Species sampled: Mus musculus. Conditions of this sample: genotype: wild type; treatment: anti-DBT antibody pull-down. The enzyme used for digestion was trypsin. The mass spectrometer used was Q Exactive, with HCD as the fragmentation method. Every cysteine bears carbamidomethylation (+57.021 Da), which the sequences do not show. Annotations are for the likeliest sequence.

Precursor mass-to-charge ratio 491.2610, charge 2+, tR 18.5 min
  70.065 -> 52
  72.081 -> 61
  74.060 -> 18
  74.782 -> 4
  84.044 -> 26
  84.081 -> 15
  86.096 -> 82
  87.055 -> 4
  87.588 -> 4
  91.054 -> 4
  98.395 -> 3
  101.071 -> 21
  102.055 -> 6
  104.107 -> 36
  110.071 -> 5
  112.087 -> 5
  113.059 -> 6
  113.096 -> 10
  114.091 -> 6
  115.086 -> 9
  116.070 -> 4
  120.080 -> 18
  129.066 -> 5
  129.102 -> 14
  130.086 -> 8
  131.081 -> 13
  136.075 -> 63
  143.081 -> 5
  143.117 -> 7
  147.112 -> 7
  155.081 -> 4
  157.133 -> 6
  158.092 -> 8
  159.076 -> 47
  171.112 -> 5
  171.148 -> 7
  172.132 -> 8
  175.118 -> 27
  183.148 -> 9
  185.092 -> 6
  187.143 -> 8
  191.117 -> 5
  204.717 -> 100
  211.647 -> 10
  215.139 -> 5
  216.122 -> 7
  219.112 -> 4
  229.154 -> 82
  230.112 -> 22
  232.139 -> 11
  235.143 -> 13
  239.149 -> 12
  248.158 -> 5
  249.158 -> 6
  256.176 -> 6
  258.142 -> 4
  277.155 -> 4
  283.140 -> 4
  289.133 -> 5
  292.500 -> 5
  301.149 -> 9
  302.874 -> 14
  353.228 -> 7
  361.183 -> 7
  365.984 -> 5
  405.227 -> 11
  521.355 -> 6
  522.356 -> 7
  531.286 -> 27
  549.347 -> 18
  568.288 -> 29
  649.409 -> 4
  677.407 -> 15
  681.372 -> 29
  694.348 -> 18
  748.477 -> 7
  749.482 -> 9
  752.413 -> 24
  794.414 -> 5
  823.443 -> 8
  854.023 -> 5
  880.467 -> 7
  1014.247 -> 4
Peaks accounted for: 175.118: y1, 405.227: y3, 568.288: y4, 681.372: y5, 752.413: y6, 823.443: y7, 880.467: y8, 159.076: b2, 230.112: b3, 301.149: b4, 158.092: y1-NH3, 289.133: y2-NH3, 283.140: b4-H2O, 74.060: a1, 131.081: a2, 72.081: imm V, 86.096: imm L/I, 112.087: imm R-NH3, 136.075: imm Y
Match: TGAALYVMR
Estimated confidence: 0.99
Runners-up: nothing close
Chemical formula: C43H72N12O12S
Theoretical neutral mass: 980.5113 Da
Error: -4.0 ppm
Intensity explained: 38%
Bond coverage: 7 of 8
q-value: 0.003
Protein: Cytochrome c oxidase subunit NDUFA4 (Ndufa4, Q62425)
Position in protein: 27-35
Protein's organism: Mus musculus
Order taken from the database: V7-M8